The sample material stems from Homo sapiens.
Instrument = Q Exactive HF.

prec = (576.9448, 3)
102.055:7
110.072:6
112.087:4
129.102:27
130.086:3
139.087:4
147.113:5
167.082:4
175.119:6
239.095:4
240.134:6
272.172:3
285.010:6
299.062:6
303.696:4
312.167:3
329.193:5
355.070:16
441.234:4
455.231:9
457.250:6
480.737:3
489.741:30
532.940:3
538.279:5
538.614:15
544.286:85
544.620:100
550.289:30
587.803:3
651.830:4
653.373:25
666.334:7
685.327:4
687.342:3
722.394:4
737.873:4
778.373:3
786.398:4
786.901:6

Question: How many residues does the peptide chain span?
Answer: 15 residues.

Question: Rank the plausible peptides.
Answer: RERPSGPES(ph)PVQGPR
Probability: 0.99

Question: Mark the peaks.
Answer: 102.055 imm. E | 112.087 imm. R-NH3 | 175.119 y1 | 272.172 y2 | 312.167 y3-NH3 | 329.193 y3 | 455.231 b8++ | 457.250 y4 | 489.741 b9-H3PO4++ | 544.286 parent-H3PO4+++ | 544.620 parent-H3PO4+++ iso1 | 587.803 b11-H3PO4++ | 651.830 b12-H3PO4++ | 653.373 y6 | 666.334 b6-NH3 | 722.394 y7-H3PO4 | 737.873 y14-H3PO4++

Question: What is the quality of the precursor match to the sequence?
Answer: The theoretical value, m/z 576.9441, yields a relative error of +1.2 ppm.

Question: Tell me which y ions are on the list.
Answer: y1, y2, y3, y4 and y6.

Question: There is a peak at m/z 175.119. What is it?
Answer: You are looking at y1 at m/z 175.119, which corresponds to the last residue (R), charge 1+.

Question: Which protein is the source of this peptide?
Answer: Histone-lysine N-methyltransferase 2B (KMT2B, Q9UMN6), residues 853 to 867.